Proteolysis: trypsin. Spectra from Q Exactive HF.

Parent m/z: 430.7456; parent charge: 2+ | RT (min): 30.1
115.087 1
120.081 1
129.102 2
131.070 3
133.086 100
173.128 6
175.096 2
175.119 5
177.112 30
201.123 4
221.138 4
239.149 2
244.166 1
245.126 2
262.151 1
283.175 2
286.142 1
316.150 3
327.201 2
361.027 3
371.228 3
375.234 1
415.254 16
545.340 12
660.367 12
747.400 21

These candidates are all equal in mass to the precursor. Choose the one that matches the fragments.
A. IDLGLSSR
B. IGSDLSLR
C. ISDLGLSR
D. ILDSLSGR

C fits best. Matched b and y ions by option: 3 for A, 3 for B, 8 for C and 2 for D.

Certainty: very high
Ions assigned: 173.128 a2; 175.119 y1; 201.123 b2; 245.126 y2-NH3; 262.151 y2; 316.150 b3; 371.228 internal-LGLS; 375.234 y3; 545.340 y5; 660.367 y6; 747.400 y7